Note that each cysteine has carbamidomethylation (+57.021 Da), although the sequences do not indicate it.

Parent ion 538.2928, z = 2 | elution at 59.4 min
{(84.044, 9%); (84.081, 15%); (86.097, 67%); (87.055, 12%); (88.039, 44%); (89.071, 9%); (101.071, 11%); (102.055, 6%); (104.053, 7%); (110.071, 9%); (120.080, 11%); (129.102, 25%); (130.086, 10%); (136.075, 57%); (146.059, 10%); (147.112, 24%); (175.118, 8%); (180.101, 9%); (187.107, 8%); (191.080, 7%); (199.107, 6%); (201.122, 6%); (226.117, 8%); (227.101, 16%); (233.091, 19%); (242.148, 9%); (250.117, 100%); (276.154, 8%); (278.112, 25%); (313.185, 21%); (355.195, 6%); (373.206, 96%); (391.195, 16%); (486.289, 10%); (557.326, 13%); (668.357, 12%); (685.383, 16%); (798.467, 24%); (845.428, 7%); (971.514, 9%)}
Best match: NYLQALPEK (99%)
Molecular formula: C49H78N12O15
Mass error: +0.1 ppm
Share of listed intensity explained: 78%
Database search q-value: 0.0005
Species: Sparus aurata
Measured neutral mass: 1074.571 Da
Marked peaks: immonium E-18 84.044, immonium K-17 84.081, immonium L/I 86.097, a1 87.055, immonium Q 101.071, immonium E 102.055, y1-18 129.102, y1-17 130.086, immonium Y 136.075, y1 147.112, internal PE-28 199.107, internal PE 227.101, internal LQ 242.148, a2 250.117, y2 276.154, b2 278.112, internal LQA 313.185, y3-18 355.195, y3 373.206, b3 391.195, y4 486.289, y5 557.326, y6-17 668.357, y6 685.383, y7 798.467

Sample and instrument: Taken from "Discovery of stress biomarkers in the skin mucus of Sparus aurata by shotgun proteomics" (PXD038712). The sample was prepared from Sparus aurata. Conditions of this sample: material: skin mucus; treatment: hypoxia. Enzymatic digestion was performed using trypsin. Source instrument: Q Exactive.